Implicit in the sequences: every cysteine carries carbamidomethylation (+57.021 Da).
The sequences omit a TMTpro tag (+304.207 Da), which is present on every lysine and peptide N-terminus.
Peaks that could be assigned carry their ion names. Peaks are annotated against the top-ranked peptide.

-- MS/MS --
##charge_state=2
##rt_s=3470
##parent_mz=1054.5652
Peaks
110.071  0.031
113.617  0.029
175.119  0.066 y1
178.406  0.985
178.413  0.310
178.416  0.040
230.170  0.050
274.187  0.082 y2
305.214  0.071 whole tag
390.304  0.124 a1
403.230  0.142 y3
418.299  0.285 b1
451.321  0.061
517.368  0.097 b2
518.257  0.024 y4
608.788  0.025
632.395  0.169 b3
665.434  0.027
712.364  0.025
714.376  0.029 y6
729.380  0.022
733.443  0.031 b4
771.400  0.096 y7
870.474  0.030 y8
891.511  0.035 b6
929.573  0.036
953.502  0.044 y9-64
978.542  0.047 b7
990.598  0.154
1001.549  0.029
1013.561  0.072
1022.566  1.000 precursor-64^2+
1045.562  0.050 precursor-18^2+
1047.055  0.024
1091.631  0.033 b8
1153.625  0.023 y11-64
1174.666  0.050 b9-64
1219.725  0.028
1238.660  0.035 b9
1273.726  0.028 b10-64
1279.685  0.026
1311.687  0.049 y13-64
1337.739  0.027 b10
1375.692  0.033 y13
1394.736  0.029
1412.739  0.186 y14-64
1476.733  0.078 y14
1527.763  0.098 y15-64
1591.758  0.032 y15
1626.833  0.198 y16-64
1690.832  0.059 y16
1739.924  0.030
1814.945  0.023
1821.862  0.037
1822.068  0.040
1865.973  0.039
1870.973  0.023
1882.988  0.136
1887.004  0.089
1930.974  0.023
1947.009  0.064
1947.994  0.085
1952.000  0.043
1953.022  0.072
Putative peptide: IVDTGTSLM(ox)VGPVDEVR
Posterior probability: 99%
Theoretical neutral mass: 2107.1156 Da; Precursor mass error: +0.1 ppm; Intensity explained: 55%; Source protein: Cathepsin D (CTSD, P07339); Location: 293-309; Taxon: Homo sapiens; Measured neutral mass: 2107.116 Da; Peptide ends: one end was not made by the enzyme; Residues whose order the peaks leave open: G5-T6, P12-V13

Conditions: The sample was taken from Homo sapiens. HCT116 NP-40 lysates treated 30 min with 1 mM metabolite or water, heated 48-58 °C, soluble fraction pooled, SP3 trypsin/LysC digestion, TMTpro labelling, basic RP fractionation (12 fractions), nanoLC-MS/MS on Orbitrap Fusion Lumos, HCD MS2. Sample details: strain: HCT116; material: cell lysate; extract: soluble fraction after 48-58 °C heat gradient; multiplexed treatments: water control, O-acetyl-ADP-ribose, ADP-ribose, nicotinamide, NAD, AMP (1 mM each). The protease used was trypsin. Instrument: Orbitrap Fusion Lumos, HCD.